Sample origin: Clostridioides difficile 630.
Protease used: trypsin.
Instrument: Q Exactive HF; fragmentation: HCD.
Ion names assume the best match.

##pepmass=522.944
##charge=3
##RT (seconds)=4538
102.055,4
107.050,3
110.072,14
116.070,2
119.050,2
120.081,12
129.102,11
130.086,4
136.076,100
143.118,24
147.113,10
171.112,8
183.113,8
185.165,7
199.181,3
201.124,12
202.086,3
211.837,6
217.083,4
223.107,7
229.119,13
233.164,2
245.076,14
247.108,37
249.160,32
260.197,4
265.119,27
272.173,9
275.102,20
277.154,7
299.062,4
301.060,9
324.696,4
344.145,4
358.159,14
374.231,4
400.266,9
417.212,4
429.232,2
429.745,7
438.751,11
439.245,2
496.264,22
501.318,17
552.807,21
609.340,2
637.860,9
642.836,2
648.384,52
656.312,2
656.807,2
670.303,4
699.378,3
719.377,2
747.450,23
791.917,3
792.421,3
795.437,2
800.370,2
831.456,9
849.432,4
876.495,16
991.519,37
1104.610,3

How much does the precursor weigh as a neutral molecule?
In daltons, 1565.810, from (m/z − 1.00728) × 3.

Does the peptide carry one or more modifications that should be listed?
None.

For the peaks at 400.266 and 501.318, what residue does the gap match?
A residue mass of 101.048, that of threonine (T), matches the observed gap of 101.052.

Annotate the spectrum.
116.07 y1; 272.17 y2; 400.27 y3; 501.32 y4; 648.38 y5; 324.70 y5++; 747.45 y6; 374.23 y6++; 876.50 y7; 438.75 y7++; 991.52 y8; 496.26 y8++; 1104.61 y9; 552.81 y9++; 637.86 y11++; 429.75 y7-H2O++; 275.10 b2-H2O; 102.06 a1; 265.12 a2; 143.12 internal-GL-CO; 171.11 internal-GL; 201.12 internal-ID-CO; 217.08 internal-DE-CO; 229.12 internal-ID; 245.08 internal-DE; 344.15 internal-DEV; 358.16 internal-IDE; 120.08 imm F; 136.08 imm Y

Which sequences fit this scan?
EYGLIDEVFTKRP
Match confidence: 0.99